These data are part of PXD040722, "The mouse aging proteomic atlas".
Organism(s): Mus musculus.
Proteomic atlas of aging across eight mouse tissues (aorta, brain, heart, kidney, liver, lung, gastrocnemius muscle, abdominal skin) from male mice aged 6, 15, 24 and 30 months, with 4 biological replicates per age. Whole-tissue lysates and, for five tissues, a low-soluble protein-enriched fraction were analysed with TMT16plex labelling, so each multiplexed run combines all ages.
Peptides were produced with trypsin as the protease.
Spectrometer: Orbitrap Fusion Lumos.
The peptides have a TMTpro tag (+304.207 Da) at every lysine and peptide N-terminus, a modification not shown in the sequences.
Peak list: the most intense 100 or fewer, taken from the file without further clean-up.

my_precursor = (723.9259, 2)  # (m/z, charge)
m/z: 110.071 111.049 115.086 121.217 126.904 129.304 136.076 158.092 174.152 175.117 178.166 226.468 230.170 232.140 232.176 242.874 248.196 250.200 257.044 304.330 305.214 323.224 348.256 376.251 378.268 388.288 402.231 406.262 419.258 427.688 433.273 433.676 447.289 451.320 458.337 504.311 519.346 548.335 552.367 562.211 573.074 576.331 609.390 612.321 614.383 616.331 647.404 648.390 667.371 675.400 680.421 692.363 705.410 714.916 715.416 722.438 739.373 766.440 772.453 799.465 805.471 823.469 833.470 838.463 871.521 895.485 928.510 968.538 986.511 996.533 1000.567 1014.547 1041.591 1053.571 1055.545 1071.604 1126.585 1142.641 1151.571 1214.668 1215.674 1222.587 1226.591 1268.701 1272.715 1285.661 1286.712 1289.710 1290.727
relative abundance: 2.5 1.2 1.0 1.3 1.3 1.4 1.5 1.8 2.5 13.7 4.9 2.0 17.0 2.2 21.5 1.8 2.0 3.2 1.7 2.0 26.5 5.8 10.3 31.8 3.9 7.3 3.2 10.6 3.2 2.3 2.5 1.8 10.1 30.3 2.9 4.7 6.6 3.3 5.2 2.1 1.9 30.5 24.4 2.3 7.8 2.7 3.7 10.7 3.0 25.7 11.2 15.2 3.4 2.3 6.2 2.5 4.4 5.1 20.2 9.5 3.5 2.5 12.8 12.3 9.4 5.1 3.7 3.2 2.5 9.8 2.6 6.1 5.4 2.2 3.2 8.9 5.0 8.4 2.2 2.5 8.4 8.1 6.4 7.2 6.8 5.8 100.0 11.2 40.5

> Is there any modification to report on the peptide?
Nope.

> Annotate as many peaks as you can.
ion	m/z
b1+	376.251
b3+	576.331
y1+	451.320
cleaved tag	305.214
b4+	675.400
y3+	609.390
y4+	772.453
b5+	838.463
a1+	348.256
b2+	447.289
b7+	996.533
y5+	871.521
y7+	1071.604
p-NH3++	715.416
y2+	552.367
b6+	895.485
a4+	647.404
a3+	548.335
a7+	968.538
y6+	1000.567
p-H2O++	714.916
imm(Y)	136.076

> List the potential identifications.
AAEVYGTK (prob. 99%)

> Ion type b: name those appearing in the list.
b1, b2, b3, b4, b5, b6 and b7.

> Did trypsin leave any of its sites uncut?
No site was missed.

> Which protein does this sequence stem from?
Lactotransferrin (Ltf, P08071), residues 96 to 103.

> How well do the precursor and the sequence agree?
Calculation gives m/z 723.9260, hence an error of -0.2 ppm.